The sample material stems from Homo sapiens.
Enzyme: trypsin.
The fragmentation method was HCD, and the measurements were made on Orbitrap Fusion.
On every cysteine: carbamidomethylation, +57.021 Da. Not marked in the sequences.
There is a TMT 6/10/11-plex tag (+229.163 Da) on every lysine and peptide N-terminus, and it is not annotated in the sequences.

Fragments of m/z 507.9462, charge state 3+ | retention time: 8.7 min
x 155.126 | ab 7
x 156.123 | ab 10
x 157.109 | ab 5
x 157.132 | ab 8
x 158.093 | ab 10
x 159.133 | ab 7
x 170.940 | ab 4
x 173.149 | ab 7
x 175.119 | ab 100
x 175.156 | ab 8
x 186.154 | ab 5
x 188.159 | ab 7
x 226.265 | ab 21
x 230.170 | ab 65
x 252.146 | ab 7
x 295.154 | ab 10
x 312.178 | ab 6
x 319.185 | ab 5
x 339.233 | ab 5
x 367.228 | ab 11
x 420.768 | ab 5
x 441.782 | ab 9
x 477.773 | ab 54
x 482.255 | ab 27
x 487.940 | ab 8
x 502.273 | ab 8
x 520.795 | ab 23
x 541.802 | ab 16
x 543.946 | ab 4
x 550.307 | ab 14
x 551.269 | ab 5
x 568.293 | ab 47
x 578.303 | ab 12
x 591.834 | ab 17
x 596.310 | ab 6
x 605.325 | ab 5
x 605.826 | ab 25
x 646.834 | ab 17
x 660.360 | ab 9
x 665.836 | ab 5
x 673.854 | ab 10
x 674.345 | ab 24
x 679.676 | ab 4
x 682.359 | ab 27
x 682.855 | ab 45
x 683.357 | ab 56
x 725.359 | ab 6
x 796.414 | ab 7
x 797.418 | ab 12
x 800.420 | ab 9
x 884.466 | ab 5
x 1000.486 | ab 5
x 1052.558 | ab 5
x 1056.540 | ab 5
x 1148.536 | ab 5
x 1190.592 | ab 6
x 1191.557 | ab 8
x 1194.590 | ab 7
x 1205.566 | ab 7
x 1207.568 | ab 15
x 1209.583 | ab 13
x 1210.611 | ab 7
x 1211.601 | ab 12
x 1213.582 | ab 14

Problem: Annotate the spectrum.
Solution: 157.109 y1-H2O, 158.093 y1-NH3, 175.119 y1, 230.170 whole tag, 295.154 y2-NH3, 312.178 y2, 339.233 a1, 367.228 b1, 477.773 b4++, 482.255 b2, 502.273 precursor-NH3+++, 520.795 y6++, 541.802 b5++, 551.269 y4-NH3, 568.293 y4, 578.303 y7++, 605.826 b6++

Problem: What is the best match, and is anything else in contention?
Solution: HDKDQQHR
How sure: 99%